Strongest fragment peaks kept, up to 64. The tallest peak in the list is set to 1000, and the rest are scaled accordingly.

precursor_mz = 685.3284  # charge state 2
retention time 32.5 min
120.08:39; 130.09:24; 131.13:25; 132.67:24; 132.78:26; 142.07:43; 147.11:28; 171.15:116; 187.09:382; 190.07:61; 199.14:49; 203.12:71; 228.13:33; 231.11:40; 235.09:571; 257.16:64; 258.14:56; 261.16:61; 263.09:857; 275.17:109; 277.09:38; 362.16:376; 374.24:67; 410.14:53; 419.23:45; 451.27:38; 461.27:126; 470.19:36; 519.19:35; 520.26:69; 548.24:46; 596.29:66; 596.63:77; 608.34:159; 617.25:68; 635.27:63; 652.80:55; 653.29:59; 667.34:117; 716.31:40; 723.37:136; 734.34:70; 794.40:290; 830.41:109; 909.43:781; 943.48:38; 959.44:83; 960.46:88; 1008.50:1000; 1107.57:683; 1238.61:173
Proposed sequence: MMVVDADFSVQK (confidence 99%)
Modifications: none | Chemical formula: C59H96N14O19S2 | Precursor error: +0.4 ppm | Explained intensity: 74% | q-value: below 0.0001 | Species: Ferrimicrobium acidiphilum | Residues the ladder does not order: none
Peaks accounted for: y1 (147.11), y2 (275.17), y3 (374.24), y4 (461.27), y5 (608.34), y6 (723.37), y7 (794.40), y8 (909.43), y9 (1008.50), y10 (1107.57), y11 (1238.61), b2 (263.09), b3 (362.16), y1-NH3 (130.09), y2-H2O (257.16), y2-NH3 (258.14), a2 (235.09), int VV-CO (171.15), int VV (199.14), int VQ (228.13), imm F (120.08)

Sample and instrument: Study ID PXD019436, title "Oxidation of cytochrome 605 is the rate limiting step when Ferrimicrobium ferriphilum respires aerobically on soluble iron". Source organism: Ferrimicrobium acidiphilum DSM 19497. Recorded for this sample: strain: DSM 19497; material: cells. The peptides come from proteins digested with trypsin. Fragment spectra were generated by HCD and measured on Orbitrap Fusion.